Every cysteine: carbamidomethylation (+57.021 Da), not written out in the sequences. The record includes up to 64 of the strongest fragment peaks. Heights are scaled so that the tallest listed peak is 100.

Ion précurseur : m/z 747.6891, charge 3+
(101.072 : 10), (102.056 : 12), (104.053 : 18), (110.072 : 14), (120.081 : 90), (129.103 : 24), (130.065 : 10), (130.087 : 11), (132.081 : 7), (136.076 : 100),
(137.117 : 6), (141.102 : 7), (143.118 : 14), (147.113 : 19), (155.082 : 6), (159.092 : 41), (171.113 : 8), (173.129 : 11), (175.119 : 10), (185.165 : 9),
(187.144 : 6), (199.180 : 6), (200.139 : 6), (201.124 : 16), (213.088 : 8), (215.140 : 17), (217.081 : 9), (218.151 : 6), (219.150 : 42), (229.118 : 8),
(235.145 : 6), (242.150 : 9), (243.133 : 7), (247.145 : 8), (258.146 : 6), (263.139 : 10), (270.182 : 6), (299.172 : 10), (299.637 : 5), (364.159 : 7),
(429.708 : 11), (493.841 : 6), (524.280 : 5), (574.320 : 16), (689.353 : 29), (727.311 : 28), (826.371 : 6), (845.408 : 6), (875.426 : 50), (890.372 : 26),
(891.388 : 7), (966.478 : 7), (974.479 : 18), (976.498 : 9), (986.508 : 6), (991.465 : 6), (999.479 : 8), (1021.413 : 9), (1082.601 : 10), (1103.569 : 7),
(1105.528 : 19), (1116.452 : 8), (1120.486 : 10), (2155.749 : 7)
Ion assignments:
- 147.113: y1
- 218.151: y2
- 574.320: y5
- 689.353: y6
- 875.426: y7
- 1105.528: y9
- 247.145: b2
- 129.103: y1-H2O
- 130.087: y1-NH3
- 200.139: y2-H2O
- 201.124: y2-NH3
- 429.708: y7-NH3 2+
- 219.150: a2
- 299.172: NLA internal
- 102.056: immonium E
- 104.053: immonium M
- 120.081: immonium F
- 136.076: immonium Y
- 159.092: immonium W
Shortlist:
1. VFPPAANM[Oxidation]EYMVWDENLAK | 85%
2. something unlisted | 15%
Molecular formula: C102H149N23O30S2 | Calculated monoisotopic mass: 2240.0282 Da | Source protein: Peptidase inhibitor 15 (PI15, O43692) | Protein positions: 81-99 | Protein's organism: Homo sapiens | Residues whose order the peaks leave open: V1-F2, P3-Y10, M11-V12, E15-L17

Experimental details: Sampled organism(s): Homo sapiens. Sample conditions: material: prostate tissue (FFPE radical prostatectomy); extract: whole cell protein extract, SAX fractionated; method: Super-SILAC spike-in reference, Q Exactive. The proteins had been digested by trypsin. Peptides were fragmented with HCD.